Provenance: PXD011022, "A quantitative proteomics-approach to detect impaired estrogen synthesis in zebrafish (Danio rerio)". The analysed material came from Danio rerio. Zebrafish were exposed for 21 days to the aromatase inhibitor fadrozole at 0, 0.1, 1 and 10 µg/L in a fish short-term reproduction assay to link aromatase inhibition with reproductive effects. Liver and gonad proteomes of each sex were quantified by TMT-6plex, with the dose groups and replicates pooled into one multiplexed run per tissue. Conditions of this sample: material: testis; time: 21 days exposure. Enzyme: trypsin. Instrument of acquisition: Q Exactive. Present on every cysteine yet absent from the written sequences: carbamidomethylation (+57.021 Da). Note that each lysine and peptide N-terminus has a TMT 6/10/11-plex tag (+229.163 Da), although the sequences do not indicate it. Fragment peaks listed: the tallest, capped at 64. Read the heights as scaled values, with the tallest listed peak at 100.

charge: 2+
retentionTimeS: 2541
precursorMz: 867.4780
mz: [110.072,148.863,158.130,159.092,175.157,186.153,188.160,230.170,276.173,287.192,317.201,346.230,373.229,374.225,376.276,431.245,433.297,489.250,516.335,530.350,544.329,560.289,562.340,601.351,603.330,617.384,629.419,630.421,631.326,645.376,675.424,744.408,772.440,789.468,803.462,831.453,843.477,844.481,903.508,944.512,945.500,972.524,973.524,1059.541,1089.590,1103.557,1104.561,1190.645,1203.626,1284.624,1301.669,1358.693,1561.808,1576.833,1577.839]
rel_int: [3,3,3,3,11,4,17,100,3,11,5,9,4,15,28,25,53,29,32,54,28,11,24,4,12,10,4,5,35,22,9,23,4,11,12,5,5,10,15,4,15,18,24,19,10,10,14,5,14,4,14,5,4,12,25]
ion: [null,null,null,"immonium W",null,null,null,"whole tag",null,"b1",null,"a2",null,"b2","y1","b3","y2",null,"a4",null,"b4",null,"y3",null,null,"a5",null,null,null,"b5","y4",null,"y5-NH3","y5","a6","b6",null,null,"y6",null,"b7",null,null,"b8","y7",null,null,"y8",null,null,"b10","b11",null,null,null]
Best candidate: GSGLTWNNLEGK (confidence 0.99)
PTMs: only the fixed ones; Molecular formula: C71[13C]8H126N18[15N]2O23; Intensity explained: 57%; Bonds covered: 11 of 11; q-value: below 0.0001; Protein match: Serotransferrin (tfa, B8JL43); Protein positions: 429-440; Order taken from the database: none